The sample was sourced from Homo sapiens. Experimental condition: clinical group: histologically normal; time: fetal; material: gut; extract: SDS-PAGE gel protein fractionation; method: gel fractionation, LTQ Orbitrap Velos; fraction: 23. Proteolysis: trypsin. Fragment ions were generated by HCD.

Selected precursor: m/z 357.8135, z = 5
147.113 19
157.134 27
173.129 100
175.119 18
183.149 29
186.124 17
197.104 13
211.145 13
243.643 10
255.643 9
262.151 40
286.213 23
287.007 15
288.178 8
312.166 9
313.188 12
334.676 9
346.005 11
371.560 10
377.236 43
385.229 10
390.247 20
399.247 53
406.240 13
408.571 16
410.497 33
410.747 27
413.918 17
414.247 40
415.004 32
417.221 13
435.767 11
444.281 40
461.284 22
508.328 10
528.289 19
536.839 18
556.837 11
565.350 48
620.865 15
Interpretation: (+42.01)-SGRGKQGGKARAKAKSR
Est. probability: 0.99
Theoretical neutral mass: 1784.0241 Da
Precursor mass error: +3.9 ppm
Share of listed intensity explained: 42%
Backbone bonds with an ion: 9 of 16
Observed mass: 1784.031 Da
What each peak is: 175.119 -> y1; 255.643 -> b5-H2O++; 262.151 -> y2; 377.236 -> y11+++; 390.247 -> y3; 399.247 -> internal GRGK; 435.767 -> y8-NH3++; 444.281 -> y8++; 461.284 -> y4; 508.328 -> y9++; 528.289 -> b5; 536.839 -> y10++; 556.837 -> y11-NH3++; 565.350 -> y11++; 620.865 -> y12-NH3++